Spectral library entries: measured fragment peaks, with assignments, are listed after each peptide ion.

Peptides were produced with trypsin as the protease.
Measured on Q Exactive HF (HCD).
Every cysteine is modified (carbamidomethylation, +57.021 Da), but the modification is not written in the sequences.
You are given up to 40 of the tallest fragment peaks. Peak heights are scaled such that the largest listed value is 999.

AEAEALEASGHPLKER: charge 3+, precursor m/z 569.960
120.081: 306; 129.102: 407; 130.087: 101; 136.076: 271
143.118: 120; 147.113: 190; 155.081: 118; 157.133: 104
158.092: 51 (y1-NH3); 171.113: 63; 173.092: 348 (a2); 175.119: 276 (y1)
185.129: 56; 199.181: 52; 200.103: 59; 200.139: 87
201.087: 392 (b2); 207.113: 105; 215.139: 73; 216.098: 50 (int(ASG))
221.129: 999; 243.134: 56; 249.124: 172; 272.125: 158 (b3)
377.196: 78; 491.246: 85; 592.294: 227; 642.394: 191 (y5)
691.363: 165; 762.399: 336; 776.333: 142; 836.479: 52 (y7)
872.451: 53; 873.433: 184; 890.458: 236; 897.407: 52
913.392: 75; 923.510: 87 (y8); 994.541: 93 (y9); 1123.586: 71 (y10)
Confidence: 0.99